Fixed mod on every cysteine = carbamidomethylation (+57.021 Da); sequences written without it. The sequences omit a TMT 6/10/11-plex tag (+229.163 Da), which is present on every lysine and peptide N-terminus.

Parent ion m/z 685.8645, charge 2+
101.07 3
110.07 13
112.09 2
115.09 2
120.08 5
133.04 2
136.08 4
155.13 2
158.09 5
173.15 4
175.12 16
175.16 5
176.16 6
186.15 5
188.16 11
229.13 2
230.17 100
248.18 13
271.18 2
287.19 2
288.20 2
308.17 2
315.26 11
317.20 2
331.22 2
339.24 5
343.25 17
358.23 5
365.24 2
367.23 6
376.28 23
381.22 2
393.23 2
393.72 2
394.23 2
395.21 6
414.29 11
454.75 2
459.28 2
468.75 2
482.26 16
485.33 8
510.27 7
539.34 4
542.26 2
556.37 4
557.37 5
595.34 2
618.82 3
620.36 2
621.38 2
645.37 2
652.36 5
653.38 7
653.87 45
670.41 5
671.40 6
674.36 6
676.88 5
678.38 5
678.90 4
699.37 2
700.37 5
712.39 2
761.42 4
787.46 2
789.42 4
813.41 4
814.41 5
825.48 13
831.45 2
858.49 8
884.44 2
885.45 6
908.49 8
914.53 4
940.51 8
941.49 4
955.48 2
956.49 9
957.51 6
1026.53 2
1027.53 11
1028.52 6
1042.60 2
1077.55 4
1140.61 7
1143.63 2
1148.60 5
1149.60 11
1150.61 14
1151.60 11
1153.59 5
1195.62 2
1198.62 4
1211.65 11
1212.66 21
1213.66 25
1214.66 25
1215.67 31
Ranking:
1. HDLGHFM[Oxidation]LR: 90%
Formula: C58[13C]4H96N17[15N]O15S
Calculated monoisotopic mass: 1369.7128 Da
Intensity explained: 34%
Bond coverage: 8 of 8
Protein match: Flavin reductase (NADPH) (BLVRB, P30043)
Position in protein: 179-187
Taxon: Homo sapiens
Peaks accounted for:
110.07  imm H
112.09  imm R-NH3
120.08  imm F
158.09  y1-NH3
175.12  y1
230.17  tag ion
271.18  y2-NH3
288.20  y2
339.24  a1
367.23  b1
395.21  b5²⁺
468.75  b6²⁺
482.26  b2
542.26  b7²⁺
595.34  b3
652.36  b4
653.87  p-CH4SO²⁺
712.39  y6-CH4SO
761.42  a5
789.42  b5
825.48  y7-CH4SO

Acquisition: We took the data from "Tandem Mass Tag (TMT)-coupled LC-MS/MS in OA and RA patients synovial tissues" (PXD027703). The sample was prepared from Homo sapiens. The sample: run type: fraction series; material: synovial tissue; mixed groups: rheumatoid arthritis pools and osteoarthritis pools; extract: high pH reversed-phase peptide fraction. Proteins were subjected to digestion with trypsin. The measurements used Q Exactive as the mass spectrometer and HCD for fragmentation.